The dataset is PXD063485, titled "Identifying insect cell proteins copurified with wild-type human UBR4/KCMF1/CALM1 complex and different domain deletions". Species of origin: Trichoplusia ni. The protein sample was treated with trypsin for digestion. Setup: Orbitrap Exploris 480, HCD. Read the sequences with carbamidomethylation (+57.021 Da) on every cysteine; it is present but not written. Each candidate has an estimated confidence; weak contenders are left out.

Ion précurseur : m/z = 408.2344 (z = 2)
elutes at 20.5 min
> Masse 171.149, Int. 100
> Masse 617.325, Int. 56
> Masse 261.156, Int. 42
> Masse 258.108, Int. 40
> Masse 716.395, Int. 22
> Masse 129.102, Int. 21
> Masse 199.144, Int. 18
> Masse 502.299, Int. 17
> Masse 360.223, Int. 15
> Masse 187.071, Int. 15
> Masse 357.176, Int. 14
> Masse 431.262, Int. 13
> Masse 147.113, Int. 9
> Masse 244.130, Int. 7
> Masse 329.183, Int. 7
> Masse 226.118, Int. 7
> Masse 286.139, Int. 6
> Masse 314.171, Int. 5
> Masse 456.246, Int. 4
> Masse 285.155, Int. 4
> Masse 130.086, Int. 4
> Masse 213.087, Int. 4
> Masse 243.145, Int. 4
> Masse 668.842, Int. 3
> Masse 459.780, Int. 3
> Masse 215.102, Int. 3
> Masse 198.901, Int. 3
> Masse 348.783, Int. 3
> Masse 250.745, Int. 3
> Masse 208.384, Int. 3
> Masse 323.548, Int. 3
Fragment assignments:
y1 +K 147.113
y2 +N 261.156
y3 +V 360.223
y5 +EQ 617.325
y6 +V 716.395
b2 +VV 199.144
b4 +EQ 456.246
y1-H2O 129.102
y1-NH3 130.086
y2-H2O 243.145
y2-NH3 244.130
a2 171.149
int. EQ 258.108
int. VEQ 357.176
Leading candidate: VVEQVNK
Match confidence: 98%
Runners-up: -
PTMs: none
Molecular formula: C35H62N10O12
Error: -0.8 ppm
Explained intensity: 78%
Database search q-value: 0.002
Organism: Trichoplusia ni
Observed mass: 814.454 Da
Specificity: one end was not made by the enzyme